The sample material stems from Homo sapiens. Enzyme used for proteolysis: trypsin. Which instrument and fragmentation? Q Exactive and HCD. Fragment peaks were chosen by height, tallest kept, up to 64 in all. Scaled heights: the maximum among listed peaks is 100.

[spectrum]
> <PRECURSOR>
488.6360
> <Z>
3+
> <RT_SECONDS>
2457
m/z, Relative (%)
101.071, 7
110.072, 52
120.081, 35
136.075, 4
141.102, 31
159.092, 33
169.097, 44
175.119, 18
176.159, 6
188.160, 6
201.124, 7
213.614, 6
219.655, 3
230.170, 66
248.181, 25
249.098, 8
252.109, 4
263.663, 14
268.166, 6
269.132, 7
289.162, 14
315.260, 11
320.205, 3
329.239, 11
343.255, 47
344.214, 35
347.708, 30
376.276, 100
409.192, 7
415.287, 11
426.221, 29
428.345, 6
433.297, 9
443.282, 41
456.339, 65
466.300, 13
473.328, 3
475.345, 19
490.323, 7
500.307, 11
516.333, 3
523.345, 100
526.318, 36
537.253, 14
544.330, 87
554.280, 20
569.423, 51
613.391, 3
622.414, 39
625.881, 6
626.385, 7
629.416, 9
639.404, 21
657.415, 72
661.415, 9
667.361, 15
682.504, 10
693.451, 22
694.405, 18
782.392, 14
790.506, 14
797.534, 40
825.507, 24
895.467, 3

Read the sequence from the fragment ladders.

Neutral mass 1462.886 Da (precursor m/z 488.6360, 3+).

y ladder, read from the C-terminal end, beginning with water plus a proton (19.018):
y1 175.119: +156.101 = R
y2 289.162: +114.043 = N
y3 426.221: +137.059 = H
y4 554.280: +128.059 = Q
y5 667.361: +113.081 = L/I
y6 782.392: +115.031 = D
y7 895.467: +113.075 = L/I
Remaining mass between the last y ion and MH+: 568.43 = a gap that this step does not resolve

Start at 1.007 (a proton) and follow the b series from the N-terminus:
b1 343.255: +342.248 = L/I with the terminal +229.16
b2 456.339: +113.084 = L/I
b3 569.423: +113.084 = L/I
b4 682.504: +113.081 = L/I
b5 797.534: +115.030 = D

We match the spectrum to (tmt)-LLLLDLQHNR, calculated mass 1462.882 Da. The masses do not tell L from I, so that choice is not read from the ladders.

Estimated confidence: 99%
Annotation:
101.071	imm Q
110.072	imm H
175.119	y1
213.614	y3++
230.170	whole tag
269.132	y4-NH3++
289.162	y2
315.260	a1
343.255	b1
409.192	y3-NH3
426.221	y3
428.345	a2
456.339	b2
537.253	y4-NH3
554.280	y4
569.423	b3
667.361	y5
682.504	b4
782.392	y6
797.534	b5
895.467	y7